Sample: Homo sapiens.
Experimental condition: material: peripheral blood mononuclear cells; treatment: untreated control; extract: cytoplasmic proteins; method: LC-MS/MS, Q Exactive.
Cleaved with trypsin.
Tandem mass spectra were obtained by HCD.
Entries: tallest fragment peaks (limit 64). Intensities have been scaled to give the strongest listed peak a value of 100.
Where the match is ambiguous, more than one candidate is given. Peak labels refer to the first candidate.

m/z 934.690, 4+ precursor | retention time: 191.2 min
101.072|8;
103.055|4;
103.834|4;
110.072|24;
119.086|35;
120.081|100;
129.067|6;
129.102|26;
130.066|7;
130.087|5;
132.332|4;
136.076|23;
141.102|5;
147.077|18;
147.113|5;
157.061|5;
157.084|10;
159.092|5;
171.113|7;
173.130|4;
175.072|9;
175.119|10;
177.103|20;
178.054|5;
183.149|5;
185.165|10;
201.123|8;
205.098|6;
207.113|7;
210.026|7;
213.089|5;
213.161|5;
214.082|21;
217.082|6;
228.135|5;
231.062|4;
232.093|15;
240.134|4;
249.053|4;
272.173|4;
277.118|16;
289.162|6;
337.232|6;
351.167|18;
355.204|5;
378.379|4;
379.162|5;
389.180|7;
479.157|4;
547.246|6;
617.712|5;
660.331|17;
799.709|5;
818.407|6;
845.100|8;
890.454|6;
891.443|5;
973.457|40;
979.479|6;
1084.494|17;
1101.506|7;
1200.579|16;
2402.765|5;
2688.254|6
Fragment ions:
- y1 +R, 175.119
- y2 +N, 289.162
- y4 +EE, 547.246
- y5 +I, 660.331
- y8 +PTD, 973.457
- y9 +Q, 1101.506
- y10 +V, 1200.579
- b2 +SS, 175.072
- b3 +G, 232.093
- b4 +F, 379.162
- y9-17, 1084.494
- b2-18, 157.061
- b3-18, 214.082
- a2, 147.077
- a4, 351.167
- internal-IS-28, 173.130
- internal-GF-28, 177.103
- internal-IV-28, 185.165
- internal-IS, 201.123
- internal-GF, 205.098
- internal-IV, 213.161
- internal-ES, 217.082
- internal-NI, 228.135
- internal-FE, 277.118
- imm. Q, 101.072
- imm. H, 110.072
- imm. F, 120.081
Top candidate: SSGFFSSFEESDIENHLISGHNIVQPTDIEENR as its M+1 isotope [very likely, 85%]
Mods: none
Molecular formula: C161H240N44O59
Monoisotopic mass: 3733.7132 Da
Explained intensity: 61%
From protein: TBC1 domain family member 1 (TBC1D1, Q86TI0)
Protein's organism: Homo sapiens
Neutral mass: 3734.731 Da (M+1 peak)
Order not shown by the fragments: F5-I23, P26-D28